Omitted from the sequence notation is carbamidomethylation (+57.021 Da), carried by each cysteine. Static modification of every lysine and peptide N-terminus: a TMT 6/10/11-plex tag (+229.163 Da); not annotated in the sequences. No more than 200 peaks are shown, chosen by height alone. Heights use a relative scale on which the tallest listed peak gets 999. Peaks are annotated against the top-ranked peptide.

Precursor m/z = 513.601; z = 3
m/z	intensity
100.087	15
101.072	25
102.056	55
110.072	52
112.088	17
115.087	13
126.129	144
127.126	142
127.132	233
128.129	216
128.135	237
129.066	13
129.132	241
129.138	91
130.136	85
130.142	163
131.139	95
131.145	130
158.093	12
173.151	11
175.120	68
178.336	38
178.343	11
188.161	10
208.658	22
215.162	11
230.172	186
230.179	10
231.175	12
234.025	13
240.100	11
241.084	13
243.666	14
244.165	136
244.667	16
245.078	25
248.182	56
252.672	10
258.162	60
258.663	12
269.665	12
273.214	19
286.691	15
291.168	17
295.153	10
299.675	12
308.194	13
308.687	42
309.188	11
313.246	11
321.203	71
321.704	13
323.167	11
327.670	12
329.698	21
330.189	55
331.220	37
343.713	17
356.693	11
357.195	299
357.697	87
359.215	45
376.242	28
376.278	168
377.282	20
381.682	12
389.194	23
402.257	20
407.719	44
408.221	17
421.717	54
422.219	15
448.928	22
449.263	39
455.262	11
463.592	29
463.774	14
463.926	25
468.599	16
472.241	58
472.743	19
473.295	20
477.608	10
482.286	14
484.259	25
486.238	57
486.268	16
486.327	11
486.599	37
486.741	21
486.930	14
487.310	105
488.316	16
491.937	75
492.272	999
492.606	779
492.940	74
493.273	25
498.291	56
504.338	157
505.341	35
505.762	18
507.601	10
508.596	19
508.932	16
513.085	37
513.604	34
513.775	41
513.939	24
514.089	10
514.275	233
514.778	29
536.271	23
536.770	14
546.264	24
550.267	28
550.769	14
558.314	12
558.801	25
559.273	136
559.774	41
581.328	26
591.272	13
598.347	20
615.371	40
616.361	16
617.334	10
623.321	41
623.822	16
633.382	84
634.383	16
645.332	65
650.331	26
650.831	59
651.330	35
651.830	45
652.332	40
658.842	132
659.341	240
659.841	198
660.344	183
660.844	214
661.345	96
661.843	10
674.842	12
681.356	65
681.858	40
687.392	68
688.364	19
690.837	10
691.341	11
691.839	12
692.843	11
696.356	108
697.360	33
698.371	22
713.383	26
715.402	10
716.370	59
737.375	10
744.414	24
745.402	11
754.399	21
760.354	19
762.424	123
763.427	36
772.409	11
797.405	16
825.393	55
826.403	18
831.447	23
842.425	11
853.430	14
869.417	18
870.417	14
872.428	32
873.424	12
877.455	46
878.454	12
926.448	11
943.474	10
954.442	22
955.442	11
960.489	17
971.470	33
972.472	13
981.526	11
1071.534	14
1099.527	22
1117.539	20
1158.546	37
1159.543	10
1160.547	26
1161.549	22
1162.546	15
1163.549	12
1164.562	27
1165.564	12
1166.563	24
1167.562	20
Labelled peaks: 376.278 [y1 +K] | 504.338 [y2 +Q] | 252.672 [y2^2+] | 633.382 [y3 +E] | 762.424 [y4 +E] | 877.455 [y5 +D] | 359.215 [b1 +E] | 258.162 [b2^2+ +R] | 389.194 [b4^2+ +M(ox)D] | 486.327 [y2-H2O] | 487.310 [y2-NH3] | 615.371 [y3-H2O] | 744.414 [y4-H2O] | 745.402 [y4-NH3] | 960.489 [y6-CH4SO] | 498.291 [b2-NH3] | 645.332 [b3-NH3] | 323.167 [b3-NH3^2+] | 713.383 [b4-CH4SO] | 760.354 [b4-NH3] | 842.425 [b5-CH4SO] | 971.470 [b6-CH4SO] | 1099.527 [b7-CH4SO] | 331.220 [a1] | 492.272 [prec-CH4SO^3+] | 507.601 [prec-H2O^3+] | 513.604 [prec^3+] | 101.072 [imm(Q)] | 102.056 [imm(E)] | 112.088 [imm(R-NH3)] | 230.172 [intact tag] | 126.129 [reporter] | 127.126 [reporter] | 127.132 [reporter] | 128.129 [reporter] | 128.135 [reporter] | 129.132 [reporter] | 129.138 [reporter] | 130.136 [reporter] | 130.142 [reporter] | 131.139 [reporter] | 131.145 [reporter] | 231.175 [intact tag M+1] | 258.663 [b2^2+ M+1] | 377.282 [y1 M+1] | 488.316 [y2-NH3 M+1] | 492.606 [prec-CH4SO^3+ M+1] | 492.940 [prec-CH4SO^3+ M+2] | 493.273 [prec-CH4SO^3+ M+3] | 505.341 [y2 M+1] | 513.939 [prec^3+ M+1] | 634.383 [y3 M+1] | 763.427 [y4 M+1] | 878.454 [y5 M+1] | 972.472 [b6-CH4SO M+1]
Sequence: ERM(ox)DEEQK
Confidence: high
PTMs: oxidation on M3
Elemental formula: C57[13C]8H109N15[15N]2O23S
Calculated mass: 1537.7812 Da
Intensity explained: 51%
Bond coverage: 7 of 7
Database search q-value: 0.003
Order taken from the database: none

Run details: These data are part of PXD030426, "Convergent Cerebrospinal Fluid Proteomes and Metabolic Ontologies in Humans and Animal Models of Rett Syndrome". Organisms in this study: Homo sapiens and Rattus norvegicus. The study compares proteomes of wild type and Mecp2 knockout rat cortex, hippocampus and cerebrospinal fluid at postnatal day 25, cerebrospinal fluid of Rett syndrome patients before and after recombinant IGF-1 treatment, and LUHMES neurons carrying Mecp2 knockout or disease-associated point mutations. Tissue and cell samples were TMT-labelled; cerebrospinal fluid was measured label-free. Only two TMT pooled runs are deposited here. The peptides result from digestion with trypsin. Tandem mass spectra were obtained on Orbitrap Fusion Lumos by means of HCD fragmentation.